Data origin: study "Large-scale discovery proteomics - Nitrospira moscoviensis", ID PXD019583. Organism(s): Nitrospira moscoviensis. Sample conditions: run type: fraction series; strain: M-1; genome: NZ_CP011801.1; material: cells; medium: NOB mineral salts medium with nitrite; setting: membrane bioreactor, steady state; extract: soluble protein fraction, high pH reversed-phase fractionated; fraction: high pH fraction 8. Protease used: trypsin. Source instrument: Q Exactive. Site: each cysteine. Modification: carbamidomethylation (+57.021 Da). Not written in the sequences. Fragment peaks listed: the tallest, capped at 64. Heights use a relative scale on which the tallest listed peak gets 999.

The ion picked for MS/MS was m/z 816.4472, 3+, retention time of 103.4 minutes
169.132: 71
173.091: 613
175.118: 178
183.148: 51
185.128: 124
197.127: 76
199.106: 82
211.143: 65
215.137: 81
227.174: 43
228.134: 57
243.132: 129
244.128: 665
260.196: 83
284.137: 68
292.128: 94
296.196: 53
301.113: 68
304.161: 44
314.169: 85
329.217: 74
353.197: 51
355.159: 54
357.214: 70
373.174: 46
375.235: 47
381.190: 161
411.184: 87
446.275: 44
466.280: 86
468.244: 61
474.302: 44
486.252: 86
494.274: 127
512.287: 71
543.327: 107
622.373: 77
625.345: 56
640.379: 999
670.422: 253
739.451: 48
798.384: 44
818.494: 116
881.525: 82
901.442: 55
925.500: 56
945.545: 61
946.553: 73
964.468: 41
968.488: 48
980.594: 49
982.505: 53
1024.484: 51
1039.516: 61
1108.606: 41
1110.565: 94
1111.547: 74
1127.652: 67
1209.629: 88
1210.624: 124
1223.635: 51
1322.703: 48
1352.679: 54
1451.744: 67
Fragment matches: 260.196: y2 +IK | 446.275: y3 +W | 543.327: y4 +P | 640.379: y5 +P | 739.451: y6 +V | 881.525: y8 +AA | 980.594: y9 +V | 1127.652: y10 +F | 173.091: b2 +TA | 244.128: b3 +A | 357.214: b4 +I | 486.252: b5 +E | 468.244: b5-H2O | 329.217: a4 | 169.132: int VP-CO | 185.128: int AI | 197.127: int VP | 215.137: int IE-CO | 243.132: int IE | 284.137: int PW | 314.169: int AIE | 381.190: int PPW | 494.274: int PPWI
Candidates, best first:
* TAAIELADVDLAHFVAAVPPWIK | 99%
Elemental formula: C116H179N27O31; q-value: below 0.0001; Protein match: Uncharacterized protein (NITMOv2_4145, A0A0K2GIT5); Position in protein: 95-117; Measured neutral mass: 2446.320 Da; Order not fixed by the main ion series: T1-A2, L6-H13, I22-K23